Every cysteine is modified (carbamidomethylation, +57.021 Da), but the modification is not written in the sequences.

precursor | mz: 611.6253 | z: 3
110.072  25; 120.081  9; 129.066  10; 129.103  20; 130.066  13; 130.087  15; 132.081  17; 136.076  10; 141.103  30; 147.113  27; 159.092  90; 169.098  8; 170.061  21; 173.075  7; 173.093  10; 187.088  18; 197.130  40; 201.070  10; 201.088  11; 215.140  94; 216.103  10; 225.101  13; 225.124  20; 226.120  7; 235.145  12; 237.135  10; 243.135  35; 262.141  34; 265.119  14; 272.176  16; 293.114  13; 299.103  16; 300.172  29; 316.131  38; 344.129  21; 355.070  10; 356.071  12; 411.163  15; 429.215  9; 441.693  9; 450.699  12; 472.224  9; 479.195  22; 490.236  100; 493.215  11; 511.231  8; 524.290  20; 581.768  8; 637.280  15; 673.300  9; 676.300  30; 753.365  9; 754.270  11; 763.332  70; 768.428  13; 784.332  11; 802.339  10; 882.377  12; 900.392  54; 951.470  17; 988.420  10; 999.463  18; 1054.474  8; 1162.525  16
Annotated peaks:
y1 +K	147.11
y2 +D	262.14
y4 +PM	490.24
y6 +GE	676.30
y7 +S	763.33
y8 +H	900.39
y8++	450.70
y9 +V	999.46
y10 +Y	1162.53
y10++	581.77
b2 +EL	243.14
y1-H2O	129.10
y1-NH3	130.09
y4-H2O	472.22
y8-H2O	882.38
y8-H2O++	441.69
y11-H2O++	637.28
b2-H2O	225.12
b4-H2O	524.29
a2	215.14
internal-HS	225.10
internal-VH	237.14
internal-EY-CO	265.12
internal-LW-CO	272.18
internal-EY	293.11
internal-LW	300.17
internal-WE	316.13
internal-PMD	344.13
internal-HSGE	411.16
internal-LWE	429.22
internal-WEY	479.20
immonium H	110.07
immonium Y	136.08
immonium W	159.09
Ranking:
1. ELLWEYVHSGEPMDK 0.99
Mods: none
Molecular formula: C83H121N19O26S
Monoisotopic mass: 1831.8451 Da
Precursor mass error: +4.9 ppm
Cleavages seen: 9 of 14
Residues the ladder does not order: E1-L2, L3-E5, G10-E11, P12-M13

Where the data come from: Taxonomy: Homo sapiens. Fragmentation was carried out by HCD.